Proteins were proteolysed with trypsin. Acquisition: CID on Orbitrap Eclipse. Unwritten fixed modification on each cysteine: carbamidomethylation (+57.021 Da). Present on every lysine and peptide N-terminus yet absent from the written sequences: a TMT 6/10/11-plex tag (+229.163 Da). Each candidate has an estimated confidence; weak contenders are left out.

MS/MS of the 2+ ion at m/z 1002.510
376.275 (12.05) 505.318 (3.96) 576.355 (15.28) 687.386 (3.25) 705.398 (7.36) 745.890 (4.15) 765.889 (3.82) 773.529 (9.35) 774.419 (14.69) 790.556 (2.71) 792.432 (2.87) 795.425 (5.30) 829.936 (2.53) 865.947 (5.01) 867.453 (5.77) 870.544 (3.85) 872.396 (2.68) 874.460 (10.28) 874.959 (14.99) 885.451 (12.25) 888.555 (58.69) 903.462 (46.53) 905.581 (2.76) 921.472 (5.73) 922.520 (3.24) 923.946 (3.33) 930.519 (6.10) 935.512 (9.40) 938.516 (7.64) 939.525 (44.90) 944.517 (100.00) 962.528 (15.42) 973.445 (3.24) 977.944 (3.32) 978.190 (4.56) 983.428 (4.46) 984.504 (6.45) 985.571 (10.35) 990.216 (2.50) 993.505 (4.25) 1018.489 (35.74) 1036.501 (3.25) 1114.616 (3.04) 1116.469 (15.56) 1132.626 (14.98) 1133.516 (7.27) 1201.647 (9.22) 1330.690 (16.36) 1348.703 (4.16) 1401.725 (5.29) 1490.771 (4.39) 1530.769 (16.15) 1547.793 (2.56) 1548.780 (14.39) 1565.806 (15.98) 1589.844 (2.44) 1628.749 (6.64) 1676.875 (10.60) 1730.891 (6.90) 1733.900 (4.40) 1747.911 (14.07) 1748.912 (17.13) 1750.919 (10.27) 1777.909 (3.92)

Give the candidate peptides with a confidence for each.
{"SVKDDES[+79.9663]EAEK": "99%"}

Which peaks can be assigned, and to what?
y1 at 376.275; y2 at 505.318; y3 at 576.355; y4-H2O at 687.386; y4 at 705.398; y9-H3PO4(2+) at 745.890; b10-H3PO4(2+) at 765.889; b3 at 773.529; y5-H3PO4 at 774.419; y10-H3PO4(2+) at 795.425; b4-H2O at 870.544; y5 at 872.396; b4 at 888.555; y6-H3PO4 at 903.462; y6-H2O at 983.428; b5-H2O at 985.571; precursor-H2O(2+) at 993.505; y7-H3PO4 at 1018.489; b6-H2O at 1114.616; y7 at 1116.469; b6 at 1132.626; y8-H3PO4 at 1133.516; b7-H3PO4 at 1201.647; b8-H3PO4 at 1330.690; b9-H3PO4 at 1401.725; y9-H3PO4 at 1490.771; b10-H3PO4 at 1530.769; y10-H3PO4 at 1589.844; b10 at 1628.749

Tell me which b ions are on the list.
b3, b4, b6 and b10.

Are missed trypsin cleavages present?
n = 1; after K3.

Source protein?
RNA-binding protein musashi, putative (PF3D7_0916700, Q8I2Y5), residues 89 to 99.

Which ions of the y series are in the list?
y1, y2, y3, y4, y5 and y7.